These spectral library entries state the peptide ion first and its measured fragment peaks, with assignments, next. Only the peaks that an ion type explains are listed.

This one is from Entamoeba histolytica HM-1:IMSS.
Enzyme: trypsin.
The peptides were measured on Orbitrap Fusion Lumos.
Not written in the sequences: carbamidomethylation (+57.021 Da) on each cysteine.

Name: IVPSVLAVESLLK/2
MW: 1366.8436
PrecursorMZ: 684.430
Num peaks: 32
147.113 19 y1+
157.097 28 int PS-CO
159.113 4 int SV-CO
167.081 33 int PS-H2O
173.129 4 int SL-CO
185.092 64 int PS
185.165 100 a2+
187.108 4 int SV
197.128 4 int VP
201.124 3 int SL
213.160 30 b2+
260.196 11 y2+
266.150 48 int VPS-H2O
284.160 52 int VPS
330.163 3 int ESL
369.249 20 a4+
379.233 6 b4-H2O+
397.245 21 b4+
413.239 3 int LAVE
460.313 14 y4+
468.282 15 int PSVLA
567.348 10 int PSVLAV
578.352 59 y11++
589.356 27 y5+
688.423 40 y6+
759.460 94 y7+
872.543 90 y8+
971.612 50 y9+
1040.639 5 y10-H2O+
1058.644 58 y10+
1137.693 4 y11-H2O+
1155.697 85 y11+
Confidence: 99%